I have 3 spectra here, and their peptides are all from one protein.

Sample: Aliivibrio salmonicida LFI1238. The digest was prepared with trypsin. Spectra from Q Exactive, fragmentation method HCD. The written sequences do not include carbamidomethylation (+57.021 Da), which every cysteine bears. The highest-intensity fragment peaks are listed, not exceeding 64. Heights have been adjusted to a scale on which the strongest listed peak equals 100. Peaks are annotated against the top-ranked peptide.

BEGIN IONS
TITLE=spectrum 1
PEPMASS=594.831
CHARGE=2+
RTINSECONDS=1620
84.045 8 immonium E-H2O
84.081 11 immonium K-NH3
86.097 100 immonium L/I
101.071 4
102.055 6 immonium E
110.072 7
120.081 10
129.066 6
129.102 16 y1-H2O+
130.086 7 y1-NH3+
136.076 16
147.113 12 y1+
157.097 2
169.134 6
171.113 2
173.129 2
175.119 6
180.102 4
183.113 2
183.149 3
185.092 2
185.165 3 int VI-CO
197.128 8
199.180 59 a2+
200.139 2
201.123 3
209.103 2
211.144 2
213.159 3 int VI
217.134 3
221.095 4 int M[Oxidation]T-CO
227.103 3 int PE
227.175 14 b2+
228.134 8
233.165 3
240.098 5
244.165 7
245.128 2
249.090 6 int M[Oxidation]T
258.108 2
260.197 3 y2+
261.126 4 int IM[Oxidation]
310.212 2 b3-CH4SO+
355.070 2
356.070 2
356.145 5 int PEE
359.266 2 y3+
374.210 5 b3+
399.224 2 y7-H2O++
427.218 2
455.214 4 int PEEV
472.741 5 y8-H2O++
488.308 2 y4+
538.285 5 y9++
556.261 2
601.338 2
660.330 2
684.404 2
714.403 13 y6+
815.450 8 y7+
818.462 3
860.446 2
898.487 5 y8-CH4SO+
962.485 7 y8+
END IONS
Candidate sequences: {"LIM[Oxidation]TPEEVIK": "99%"}

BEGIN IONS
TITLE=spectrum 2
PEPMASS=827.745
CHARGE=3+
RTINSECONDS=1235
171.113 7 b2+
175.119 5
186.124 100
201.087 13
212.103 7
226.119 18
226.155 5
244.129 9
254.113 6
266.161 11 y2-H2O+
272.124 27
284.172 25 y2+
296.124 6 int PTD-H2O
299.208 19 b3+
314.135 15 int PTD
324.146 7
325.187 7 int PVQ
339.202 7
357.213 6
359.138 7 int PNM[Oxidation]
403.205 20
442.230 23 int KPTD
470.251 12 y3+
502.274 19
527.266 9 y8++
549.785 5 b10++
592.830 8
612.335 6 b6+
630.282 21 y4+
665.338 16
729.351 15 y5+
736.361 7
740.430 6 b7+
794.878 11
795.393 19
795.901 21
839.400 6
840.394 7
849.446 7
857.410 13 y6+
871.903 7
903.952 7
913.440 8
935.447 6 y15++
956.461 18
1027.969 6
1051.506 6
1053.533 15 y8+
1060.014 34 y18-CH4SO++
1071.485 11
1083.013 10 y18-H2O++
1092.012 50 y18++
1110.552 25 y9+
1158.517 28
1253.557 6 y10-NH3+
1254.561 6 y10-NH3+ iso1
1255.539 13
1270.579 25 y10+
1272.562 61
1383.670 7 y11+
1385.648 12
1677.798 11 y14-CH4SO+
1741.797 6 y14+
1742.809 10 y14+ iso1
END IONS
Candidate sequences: {"LGKPTDKPNM[Oxidation]ICGPVQVCWHK": "99%"}

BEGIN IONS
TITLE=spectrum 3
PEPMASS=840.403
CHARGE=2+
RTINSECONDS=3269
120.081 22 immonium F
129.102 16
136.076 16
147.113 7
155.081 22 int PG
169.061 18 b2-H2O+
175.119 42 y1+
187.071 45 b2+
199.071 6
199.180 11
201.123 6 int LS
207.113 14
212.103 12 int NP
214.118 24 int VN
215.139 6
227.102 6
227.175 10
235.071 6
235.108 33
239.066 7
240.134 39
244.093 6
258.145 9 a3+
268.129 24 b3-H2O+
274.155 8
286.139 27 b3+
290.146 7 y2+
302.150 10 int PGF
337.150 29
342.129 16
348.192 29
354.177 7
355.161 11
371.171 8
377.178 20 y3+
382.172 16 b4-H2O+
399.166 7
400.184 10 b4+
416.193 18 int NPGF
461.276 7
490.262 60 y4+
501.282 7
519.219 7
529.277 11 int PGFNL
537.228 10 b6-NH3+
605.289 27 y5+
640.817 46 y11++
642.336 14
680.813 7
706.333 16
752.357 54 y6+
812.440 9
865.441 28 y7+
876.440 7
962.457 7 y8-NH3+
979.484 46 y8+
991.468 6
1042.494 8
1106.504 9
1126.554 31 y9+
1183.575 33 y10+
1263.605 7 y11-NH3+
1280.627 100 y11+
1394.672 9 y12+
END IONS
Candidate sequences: {"EGVNPGFNLFDLSDR": "99%"}

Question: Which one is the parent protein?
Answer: Glutamate decarboxylase (gadB, B6EJL8).

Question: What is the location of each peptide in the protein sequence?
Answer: LGKPTDKPNMICGPVQVCWHK (146-166), LIMTPEEVIK (185-194), EGVNPGFNLFDLSDR (380-394).

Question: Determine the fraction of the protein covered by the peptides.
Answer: Together they cover 46 out of 464 residues (10%).